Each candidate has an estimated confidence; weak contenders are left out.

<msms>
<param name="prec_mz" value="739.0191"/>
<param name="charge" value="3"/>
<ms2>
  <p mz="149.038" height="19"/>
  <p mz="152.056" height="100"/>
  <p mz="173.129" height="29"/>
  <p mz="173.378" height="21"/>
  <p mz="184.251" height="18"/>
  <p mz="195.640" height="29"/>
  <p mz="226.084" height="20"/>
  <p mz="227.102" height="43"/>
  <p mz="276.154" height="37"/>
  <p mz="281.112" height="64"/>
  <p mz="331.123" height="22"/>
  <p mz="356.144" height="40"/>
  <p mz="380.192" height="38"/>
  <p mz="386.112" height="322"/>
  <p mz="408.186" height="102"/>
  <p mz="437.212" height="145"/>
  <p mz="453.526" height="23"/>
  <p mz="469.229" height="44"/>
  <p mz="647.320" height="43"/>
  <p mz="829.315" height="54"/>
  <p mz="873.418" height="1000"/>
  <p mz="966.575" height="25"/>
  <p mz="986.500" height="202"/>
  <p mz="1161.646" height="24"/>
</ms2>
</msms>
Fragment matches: y2 (276.154), y5 (647.320), y7 (873.418), y7^2 (437.212), y8 (986.500), b2 (226.084), b3 (386.112), b7 (829.315), int(PE) (227.102), int(NTD) (331.123), int(PEE) (356.144), int(LPEE) (469.229)
Proposed sequence: [Gln->pyro-Glu]-QNC[Carbamidomethyl]INTDLSSILPEELEEK
Conf.: highly likely
Runners-up: none close
PTMs: cyclisation to pyroglutamate on the N-terminus and carbamidomethylation on C3
Formula: C93H151N23O37S
Precursor mass error: -0.3 ppm
Share of listed intensity explained: 80%
Bonds covered: 7 of 18
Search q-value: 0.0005
Organism: Caenorhabditis elegans

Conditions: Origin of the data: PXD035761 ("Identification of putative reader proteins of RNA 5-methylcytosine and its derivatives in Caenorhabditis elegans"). Source species: Caenorhabditis elegans. Sample details: material: whole worm lysate, RNA bait pulldown; time: gravid adult; medium: NGM plates with E. coli HB101. Digestion was done with trypsin. Instrument for these spectra: Q Exactive. The software merged each recognised isotope cluster into one peak at charge 1.